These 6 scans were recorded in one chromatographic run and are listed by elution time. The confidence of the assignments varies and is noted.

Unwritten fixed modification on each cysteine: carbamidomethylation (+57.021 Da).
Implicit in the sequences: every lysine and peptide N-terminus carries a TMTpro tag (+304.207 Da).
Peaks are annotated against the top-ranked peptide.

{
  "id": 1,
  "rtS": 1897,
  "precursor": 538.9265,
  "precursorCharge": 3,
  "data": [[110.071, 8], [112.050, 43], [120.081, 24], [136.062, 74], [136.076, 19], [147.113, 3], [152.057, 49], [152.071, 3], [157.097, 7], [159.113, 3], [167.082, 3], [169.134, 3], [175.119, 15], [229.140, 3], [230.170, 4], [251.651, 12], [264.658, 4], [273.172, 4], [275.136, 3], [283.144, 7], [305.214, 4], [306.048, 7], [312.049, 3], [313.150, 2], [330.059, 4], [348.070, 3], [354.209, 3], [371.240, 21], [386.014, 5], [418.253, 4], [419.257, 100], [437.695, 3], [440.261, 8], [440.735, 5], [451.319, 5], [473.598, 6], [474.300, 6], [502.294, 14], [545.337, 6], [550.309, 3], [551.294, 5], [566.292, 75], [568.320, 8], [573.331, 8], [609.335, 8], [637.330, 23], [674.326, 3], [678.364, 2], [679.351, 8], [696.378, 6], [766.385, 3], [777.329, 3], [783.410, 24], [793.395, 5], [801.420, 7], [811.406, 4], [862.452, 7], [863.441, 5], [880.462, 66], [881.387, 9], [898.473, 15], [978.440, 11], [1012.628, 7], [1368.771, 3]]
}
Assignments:
  175.119 y1
  371.240 y3
  881.387 y7
  978.440 y8
  419.257 b1
  566.292 b2
  637.330 b3
  440.261 y4-H3PO4
  568.320 y5-H3PO4
  696.378 y6-H3PO4
  777.329 y6-NH3
  783.410 y7-H3PO4
  880.462 y8-H3PO4
  440.735 y8-H3PO4^2+
  502.294 b2-CH4SO
  573.331 b3-CH4SO
  609.335 a3
  313.150 internal-PSQ
  305.214 whole tag
First choice: NM(ox)APSQQS(ph)PVR
Match probability: 99%
Cleavages seen: 6 of 10
Organism: Rattus norvegicus

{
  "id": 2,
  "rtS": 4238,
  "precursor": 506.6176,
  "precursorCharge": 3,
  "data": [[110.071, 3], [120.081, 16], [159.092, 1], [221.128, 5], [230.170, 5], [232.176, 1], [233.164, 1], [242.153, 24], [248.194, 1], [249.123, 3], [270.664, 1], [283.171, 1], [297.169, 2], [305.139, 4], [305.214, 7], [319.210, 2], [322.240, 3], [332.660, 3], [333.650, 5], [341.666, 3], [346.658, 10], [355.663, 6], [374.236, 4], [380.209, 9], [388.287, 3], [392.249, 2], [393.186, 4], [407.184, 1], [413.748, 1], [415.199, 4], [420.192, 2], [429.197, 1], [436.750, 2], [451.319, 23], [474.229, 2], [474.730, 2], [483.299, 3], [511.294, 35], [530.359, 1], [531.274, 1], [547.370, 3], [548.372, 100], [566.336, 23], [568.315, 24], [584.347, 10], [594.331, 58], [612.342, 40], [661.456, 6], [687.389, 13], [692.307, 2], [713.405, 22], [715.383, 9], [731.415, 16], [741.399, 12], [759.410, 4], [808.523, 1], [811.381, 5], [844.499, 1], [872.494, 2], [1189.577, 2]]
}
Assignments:
  451.319 y1
  548.372 y2
  661.456 y3
  808.523 y4
  305.139 b2^2+
  355.663 b3^2+
  429.197 b4^2+
  530.359 y2-H2O
  511.294 b2-H3PO4
  612.342 b3-H3PO4
  692.307 b3-H2O
  346.658 b3-H2O^2+
  759.410 b4-H3PO4
  380.209 b4-H3PO4^2+
  420.192 b4-H2O^2+
  872.494 b5-H3PO4
  436.750 b5-H3PO4^2+
  221.128 internal-TF-CO
  249.123 internal-TF
  110.071 imm H
  120.081 imm F
  305.214 whole tag
First choice: S(ph)HTFLPK
Match probability: 95%
Cleavages seen: 5 of 6
Organism: Rattus norvegicus

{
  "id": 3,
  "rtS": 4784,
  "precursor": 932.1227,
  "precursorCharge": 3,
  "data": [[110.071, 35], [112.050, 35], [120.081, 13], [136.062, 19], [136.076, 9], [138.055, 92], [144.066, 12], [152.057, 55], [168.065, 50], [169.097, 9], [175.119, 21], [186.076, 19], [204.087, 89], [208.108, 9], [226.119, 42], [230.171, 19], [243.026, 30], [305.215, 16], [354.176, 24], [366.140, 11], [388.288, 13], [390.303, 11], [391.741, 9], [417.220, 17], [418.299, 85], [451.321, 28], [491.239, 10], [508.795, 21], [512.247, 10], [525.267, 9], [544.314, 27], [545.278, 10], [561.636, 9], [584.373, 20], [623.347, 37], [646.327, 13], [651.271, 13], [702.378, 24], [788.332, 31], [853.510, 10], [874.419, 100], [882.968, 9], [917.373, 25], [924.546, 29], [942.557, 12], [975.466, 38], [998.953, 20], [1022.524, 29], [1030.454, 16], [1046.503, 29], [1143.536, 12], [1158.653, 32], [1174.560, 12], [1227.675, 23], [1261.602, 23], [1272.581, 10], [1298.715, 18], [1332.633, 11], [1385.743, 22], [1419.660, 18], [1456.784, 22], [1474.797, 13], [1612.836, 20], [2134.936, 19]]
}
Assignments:
  175.119 y1
  417.220 y4
  545.278 y5
  646.327 y6
  874.419 y8
  975.466 y9
  1046.503 y10
  1174.560 y11
  1261.602 y12
  1332.633 y13
  1419.660 y14
  418.299 b1
  1022.524 b7
  584.373 b3-H3PO4
  853.510 b6-H3PO4
  924.546 b7-H3PO4
  390.303 a1
  354.176 internal-PQQ
  512.247 internal-PQQSA
  305.215 whole tag
First choice: LPS(ph)PTAAPQQSASQATPMTQGQGR
Match probability: 95%
Cleavages seen: 13 of 23
Organism: Rattus norvegicus

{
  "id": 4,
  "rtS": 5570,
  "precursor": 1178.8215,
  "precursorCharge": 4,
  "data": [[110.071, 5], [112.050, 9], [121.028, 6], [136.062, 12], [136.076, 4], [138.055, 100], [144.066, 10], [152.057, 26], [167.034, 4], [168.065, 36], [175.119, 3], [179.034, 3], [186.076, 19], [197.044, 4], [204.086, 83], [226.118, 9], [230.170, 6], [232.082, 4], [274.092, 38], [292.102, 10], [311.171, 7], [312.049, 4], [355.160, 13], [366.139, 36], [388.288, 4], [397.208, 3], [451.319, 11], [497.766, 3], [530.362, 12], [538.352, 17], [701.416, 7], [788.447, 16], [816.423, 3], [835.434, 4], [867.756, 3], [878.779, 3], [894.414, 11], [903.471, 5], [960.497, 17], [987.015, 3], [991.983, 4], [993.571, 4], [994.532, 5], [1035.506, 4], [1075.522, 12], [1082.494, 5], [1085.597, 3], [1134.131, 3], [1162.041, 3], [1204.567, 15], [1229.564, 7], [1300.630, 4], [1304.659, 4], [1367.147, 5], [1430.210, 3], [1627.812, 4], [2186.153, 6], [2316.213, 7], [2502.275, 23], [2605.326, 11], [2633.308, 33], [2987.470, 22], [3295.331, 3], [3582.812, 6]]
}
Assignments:
  451.319 y1
  538.352 y2
  701.416 y3
  788.447 y4
  903.471 y5
  960.497 y6
  1075.522 y7
  1204.567 y8
  1627.812 y12
  1035.506 b12^2+
  1300.630 b17^2+
  994.532 b6-H3PO4
  497.766 b6-H3PO4^2+
  2186.153 b14-H3PO4
  2502.275 b17-H3PO4
  2633.308 b18-H3PO4
  2987.470 b21-H3PO4
  311.171 internal-PVN
  355.160 internal-PQE
  136.076 imm Y
First choice: RYVSS(ph)DGTEKEEITMQGMPQEPVNIEDGDSYSK
Match probability: 45%
Also possible: RYVS(ph)SDGTEKEEITMQGMPQEPVNIEDGDSYSK - 40%; anything else - 15%
The fragments leave the site open.

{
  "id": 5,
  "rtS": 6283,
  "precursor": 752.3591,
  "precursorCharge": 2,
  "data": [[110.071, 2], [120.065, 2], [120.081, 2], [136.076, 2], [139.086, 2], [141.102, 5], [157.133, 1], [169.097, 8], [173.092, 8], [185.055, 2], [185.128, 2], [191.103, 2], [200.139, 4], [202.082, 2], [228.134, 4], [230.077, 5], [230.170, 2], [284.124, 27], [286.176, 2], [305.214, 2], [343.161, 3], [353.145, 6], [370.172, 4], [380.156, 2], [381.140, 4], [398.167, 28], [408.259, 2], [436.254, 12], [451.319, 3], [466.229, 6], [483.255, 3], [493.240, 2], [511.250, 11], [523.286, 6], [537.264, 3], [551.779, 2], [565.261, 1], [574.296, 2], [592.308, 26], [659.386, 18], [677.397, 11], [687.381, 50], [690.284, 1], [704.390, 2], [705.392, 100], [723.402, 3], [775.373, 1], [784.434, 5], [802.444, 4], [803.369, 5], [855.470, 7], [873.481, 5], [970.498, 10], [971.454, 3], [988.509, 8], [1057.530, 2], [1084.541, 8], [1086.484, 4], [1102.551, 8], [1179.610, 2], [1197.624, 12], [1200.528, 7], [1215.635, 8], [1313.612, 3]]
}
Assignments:
  120.065 y1
  191.103 y2
  436.254 b1
  523.286 b2
  690.284 b3
  803.369 b4
  971.454 b6
  1086.484 b7
  1200.528 b8
  1313.612 b9
  173.092 y2-H2O
  286.176 y3-H2O
  592.308 b3-H3PO4
  705.392 b4-H3PO4
  802.444 b5-H3PO4
  873.481 b6-H3PO4
  988.509 b7-H3PO4
  1102.551 b8-H3PO4
  1215.635 b9-H3PO4
  408.259 a1
  775.373 a4
  141.102 internal-PA-CO
  157.133 internal-LA-CO
  169.097 internal-PA
  185.128 internal-LA
  200.139 internal-NL-CO
  202.082 internal-DN-CO
  228.134 internal-NL
  230.077 internal-DN
  284.124 internal-PAD
  343.161 internal-DNL
  398.167 internal-PADN
  511.250 internal-PADNL
  305.214 whole tag
First choice: MSS(ph)LPADNLAT
Match probability: 98%
Cleavages seen: 9 of 10
Organism: Rattus norvegicus

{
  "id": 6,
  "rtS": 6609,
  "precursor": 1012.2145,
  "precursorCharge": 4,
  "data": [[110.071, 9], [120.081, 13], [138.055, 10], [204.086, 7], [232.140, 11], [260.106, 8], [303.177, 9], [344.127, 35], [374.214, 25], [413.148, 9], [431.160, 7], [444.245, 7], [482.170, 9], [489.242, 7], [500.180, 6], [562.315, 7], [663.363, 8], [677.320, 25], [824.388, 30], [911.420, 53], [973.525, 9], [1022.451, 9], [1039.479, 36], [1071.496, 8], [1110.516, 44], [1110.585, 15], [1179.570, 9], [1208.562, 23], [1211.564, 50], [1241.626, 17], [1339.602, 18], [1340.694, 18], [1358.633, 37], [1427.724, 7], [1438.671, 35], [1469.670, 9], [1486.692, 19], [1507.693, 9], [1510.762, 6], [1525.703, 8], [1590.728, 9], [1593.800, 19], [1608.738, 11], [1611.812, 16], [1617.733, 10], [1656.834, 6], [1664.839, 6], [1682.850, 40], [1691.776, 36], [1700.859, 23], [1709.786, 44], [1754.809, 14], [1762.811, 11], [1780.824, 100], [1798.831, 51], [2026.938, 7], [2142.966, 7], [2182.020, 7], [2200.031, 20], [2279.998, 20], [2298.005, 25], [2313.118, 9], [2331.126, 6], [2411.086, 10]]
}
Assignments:
  232.140 y2
  303.177 y3
  374.214 y4
  489.242 y5
  677.320 y7
  824.388 y8
  911.420 y9
  1039.479 y10
  1110.516 y11
  1211.564 y12
  1358.633 y13
  1486.692 y14
  1617.733 y15
  1071.496 b7
  1208.562 b8
  1339.602 b9
  1438.671 b10
  1525.703 b11
  1798.831 b14
  2026.938 b16
  1022.451 y10-NH3
  1469.670 y14-NH3
  562.315 b3-H3PO4
  663.363 b4-H3PO4
  973.525 b7-H3PO4
  1110.585 b8-H3PO4
  1241.626 b9-H3PO4
  1340.694 b10-H3PO4
  1427.724 b11-H3PO4
  1507.693 b11-H2O
  1608.738 b12-H2O
  1709.786 b13-H2O
  1700.859 b14-H3PO4
  1780.824 b14-H2O
  2298.005 b19-H2O
  2331.126 b20-H3PO4
  2411.086 b20-H2O
  260.106 internal-MQ
  344.127 internal-PMD
  431.160 internal-PMDS
  110.071 imm H
  120.081 imm F
First choice: STS(ph)TPNVHMVSTTAPMDSSLMQFTAQSFSTDAAGR
Match probability: 35%
Also possible: STST(ph)PNVHMVSTTAPMDSSLMQFTAQSFSTDAAGR - 30%; ST(ph)STPNVHMVSTTAPMDSSLMQFTAQSFSTDAAGR - 20%; S(ph)TSTPNVHMVSTTAPMDSSLMQFTAQSFSTDAAGR - 15%
The fragments leave the site open.
Organism: Rattus norvegicus

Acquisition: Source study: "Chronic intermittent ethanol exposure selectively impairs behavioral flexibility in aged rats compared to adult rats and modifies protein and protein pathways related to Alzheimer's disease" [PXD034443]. Sample origin: Rattus norvegicus. Sample conditions: material: hippocampus; time: young adult (8 weeks old at start); extract: phosphopeptide enrichment; tmt mix: ethanol gavage and water gavage rats; fraction: 10. Digestion enzyme: trypsin. These spectra were measured on Q Exactive HF.